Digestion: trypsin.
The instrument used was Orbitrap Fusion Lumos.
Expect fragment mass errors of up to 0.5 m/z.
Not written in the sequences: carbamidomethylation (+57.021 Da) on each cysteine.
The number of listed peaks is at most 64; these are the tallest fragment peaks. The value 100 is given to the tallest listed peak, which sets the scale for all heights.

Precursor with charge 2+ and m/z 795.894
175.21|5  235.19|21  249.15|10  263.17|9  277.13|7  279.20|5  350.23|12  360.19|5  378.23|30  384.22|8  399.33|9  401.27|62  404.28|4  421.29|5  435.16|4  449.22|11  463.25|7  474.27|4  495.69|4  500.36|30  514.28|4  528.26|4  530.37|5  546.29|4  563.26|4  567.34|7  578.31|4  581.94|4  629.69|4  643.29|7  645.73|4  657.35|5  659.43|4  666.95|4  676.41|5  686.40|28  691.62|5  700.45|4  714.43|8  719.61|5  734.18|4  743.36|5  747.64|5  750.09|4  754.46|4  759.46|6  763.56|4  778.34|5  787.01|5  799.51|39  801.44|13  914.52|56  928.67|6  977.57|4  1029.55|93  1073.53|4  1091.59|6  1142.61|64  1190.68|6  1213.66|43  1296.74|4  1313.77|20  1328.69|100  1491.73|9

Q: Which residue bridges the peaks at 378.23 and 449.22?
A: Spacing 70.99 -> alanine (A), residue mass 71.04.

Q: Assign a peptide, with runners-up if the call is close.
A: VYDALDDLWVPER 99%

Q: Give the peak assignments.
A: {"1328.69": "y11", "1029.55": "y8", "1142.61": "y9", "401.27": "y3", "914.52": "y7", "1213.66": "y10", "799.51": "y6", "500.36": "y4", "378.23": "b3", "686.40": "y5", "235.19": "a2", "350.23": "a3", "449.22": "b4", "263.17": "b2", "1491.73": "y12", "384.22": "y3-NH3", "1190.68": "b10", "1091.59": "b9", "787.01": "prec-H2O++", "421.29": "a4", "360.19": "b3-H2O", "175.21": "y1", "659.43": "b6-H2O", "1073.53": "b9-H2O"}

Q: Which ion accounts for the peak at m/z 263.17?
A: What appears at m/z 263.17 is b2, namely the first 2 residues (VY), charge 1+.

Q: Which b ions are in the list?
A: b2, b3, b4, b9 and b10.

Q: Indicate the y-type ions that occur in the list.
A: y1, y3, y4, y5, y6, y7, y8, y9, y10, y11 and y12.